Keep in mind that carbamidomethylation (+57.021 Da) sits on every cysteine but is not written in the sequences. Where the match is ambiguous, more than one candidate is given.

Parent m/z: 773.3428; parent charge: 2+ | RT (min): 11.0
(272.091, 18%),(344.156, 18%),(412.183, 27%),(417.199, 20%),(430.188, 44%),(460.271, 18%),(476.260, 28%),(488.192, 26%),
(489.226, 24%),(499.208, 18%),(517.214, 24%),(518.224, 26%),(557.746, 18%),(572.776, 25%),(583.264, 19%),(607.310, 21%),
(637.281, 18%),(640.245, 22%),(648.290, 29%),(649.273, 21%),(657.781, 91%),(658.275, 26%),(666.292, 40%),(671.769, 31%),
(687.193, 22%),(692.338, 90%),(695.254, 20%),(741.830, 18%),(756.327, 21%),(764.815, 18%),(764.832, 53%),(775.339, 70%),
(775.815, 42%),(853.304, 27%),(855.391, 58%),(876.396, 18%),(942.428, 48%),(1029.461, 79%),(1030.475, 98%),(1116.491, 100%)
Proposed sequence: DVSQSSSYSQ[Deamidated]TEVK
Reliability: fairly confident, 85%
Alternatives: other (doubtful, 15%)
Molecular formula: C63H100N16O29
Theoretical neutral mass: 1544.6842 Da
Error: -8.5 ppm
Intensity explained: 47%
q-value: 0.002
Precursor neutral mass: 1544.671 Da
Stretches of unproven order: D1-V2, S3-Q4, S9-K14
What each peak is:
| m/z | ion |
|---|---|
| 692.338 | y6 |
| 855.391 | y7 |
| 942.428 | y8 |
| 1029.461 | y9 |
| 1116.491 | y10 |
| 666.292 | y12^2 |
| 430.188 | b4 |
| 517.214 | b5 |
| 657.781 | y12-17^2 |
| 499.208 | b5-18 |
| 489.226 | a5 |
| 764.832 | precursor-17^2 |

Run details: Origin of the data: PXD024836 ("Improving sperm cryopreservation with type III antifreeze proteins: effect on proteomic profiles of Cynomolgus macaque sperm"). Conditions of this sample: organism: Macaca fascicularis; material: sperm. Digest: trypsin. Which instrument? timsTOF Pro.